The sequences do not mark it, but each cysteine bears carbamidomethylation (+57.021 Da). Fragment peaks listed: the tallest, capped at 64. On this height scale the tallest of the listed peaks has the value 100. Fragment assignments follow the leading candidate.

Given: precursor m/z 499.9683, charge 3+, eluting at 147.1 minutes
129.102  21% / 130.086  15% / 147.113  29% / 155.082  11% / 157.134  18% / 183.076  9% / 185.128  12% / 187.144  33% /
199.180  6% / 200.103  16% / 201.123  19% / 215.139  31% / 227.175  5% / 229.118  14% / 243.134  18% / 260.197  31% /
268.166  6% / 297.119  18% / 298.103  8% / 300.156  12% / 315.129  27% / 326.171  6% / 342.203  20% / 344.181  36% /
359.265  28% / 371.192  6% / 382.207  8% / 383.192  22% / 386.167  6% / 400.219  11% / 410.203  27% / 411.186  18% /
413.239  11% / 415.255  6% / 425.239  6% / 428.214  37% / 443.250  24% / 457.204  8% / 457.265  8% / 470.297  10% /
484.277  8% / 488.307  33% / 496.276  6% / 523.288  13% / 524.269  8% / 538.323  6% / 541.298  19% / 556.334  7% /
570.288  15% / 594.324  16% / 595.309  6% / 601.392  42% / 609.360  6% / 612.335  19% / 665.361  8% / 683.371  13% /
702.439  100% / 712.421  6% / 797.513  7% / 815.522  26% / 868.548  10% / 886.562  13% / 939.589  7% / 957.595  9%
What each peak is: 147.113 = y1, 260.197 = y2, 359.265 = y3, 488.307 = y4, 601.392 = y5, 702.439 = y6, 815.522 = y7, 886.562 = y8, 957.595 = y9, 200.103 = b2, 315.129 = b3, 428.214 = b4, 541.298 = b5, 612.335 = b6, 683.371 = b7, 129.102 = y1-18, 130.086 = y1-17, 470.297 = y4-18, 797.513 = y7-18, 868.548 = y8-18, 939.589 = y9-18, 183.076 = b2-17, 297.119 = b3-18, 298.103 = b3-17, 410.203 = b4-18, 411.186 = b4-17, 523.288 = b5-18, 524.269 = b5-17, 594.324 = b6-18, 595.309 = b6-17, 665.361 = b7-18, 400.219 = a4, 157.134 = int IA-28, 185.128 = int IA, 187.144 = int LT-28, 199.180 = int II-28, 201.123 = int DI-28, 215.139 = int LT, 227.175 = int II, 229.118 = int DI, 243.134 = int LE, 300.156 = int ADI, 326.171 = int TLE-18, 342.203 = int DII, 344.181 = int TLE, 413.239 = int ADII, 443.250 = int TLEV, 457.265 = int LTLE
Top candidate: QADIIAALTLEVLK
Reliability: near certain
Modified residues: none | Formula: C68H120N16O21 | Calculated monoisotopic mass: 1496.8814 Da | Precursor error: +1.1 ppm | Protein: Histidine ammonia-lyase (hal, A0A8C4IDN4) | Location: 321-334 | Organism: Dicentrarchus labrax | Precursor neutral mass: 1496.883 Da

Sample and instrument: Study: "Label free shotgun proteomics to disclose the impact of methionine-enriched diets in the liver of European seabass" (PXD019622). The sample derives from Dicentrarchus labrax. Liver protein extracted in urea/thiourea/CHAPS, 2-D cleanup, SP3 preparation, Trypsin/LysC digestion; nanoLC on 50 cm C18 EASY-Spray column coupled to Q Exactive, positive DDA top-10 HCD; TOP3 precursor-intensity label-free quantification. Sample details: material: liver; time: 85 days of feeding. Cleavage enzyme: trypsin. The instrument used was Q Exactive.